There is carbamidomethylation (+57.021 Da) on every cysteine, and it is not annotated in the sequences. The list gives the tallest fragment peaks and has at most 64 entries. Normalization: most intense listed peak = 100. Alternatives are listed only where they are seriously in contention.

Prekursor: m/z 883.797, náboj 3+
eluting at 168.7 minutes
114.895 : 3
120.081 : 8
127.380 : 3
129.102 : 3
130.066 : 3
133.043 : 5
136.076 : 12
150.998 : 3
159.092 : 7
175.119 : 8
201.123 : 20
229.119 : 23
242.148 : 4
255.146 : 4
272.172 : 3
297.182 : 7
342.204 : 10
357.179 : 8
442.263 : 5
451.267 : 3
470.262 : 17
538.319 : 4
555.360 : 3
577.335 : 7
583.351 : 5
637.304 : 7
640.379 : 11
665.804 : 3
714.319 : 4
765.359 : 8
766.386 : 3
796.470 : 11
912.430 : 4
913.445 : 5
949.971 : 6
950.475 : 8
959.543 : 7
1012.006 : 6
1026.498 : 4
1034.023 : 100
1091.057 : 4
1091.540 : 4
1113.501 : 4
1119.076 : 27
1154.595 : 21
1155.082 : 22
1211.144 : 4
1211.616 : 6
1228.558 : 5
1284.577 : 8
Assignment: DLLAGLPAPGVEVYCLYGVGLPTPR and a sodium ion in place of a proton (+21.982 Da), position not fixed by the fragments
Reliability: 0.40
Observed mass: 2648.369 Da
Peaks accounted for: y1 at 175.119, y2 at 272.172, y6 at 640.379, y8 at 796.470, y17^2 at 949.971, y19^2 at 1034.023, y21^2 at 1119.076, y22^2 at 1154.595, y23^2 at 1211.144, b2 at 229.119, b3 at 342.204, b5 at 470.262, b6 at 583.351, y2-17 at 255.146, a2 at 201.123, immonium C(cam) at 133.043, immonium Y at 136.076, y17^2 13C at 950.475

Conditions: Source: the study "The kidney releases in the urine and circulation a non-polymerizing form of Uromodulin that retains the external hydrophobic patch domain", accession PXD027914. The specimen is from Homo sapiens. Sample details: material: urine; method: Orbitrap Exploris 480, FAIMS 3 compensation voltages, 180 min gradient. The proteins had been digested by trypsin. Spectra were acquired by HCD fragmentation.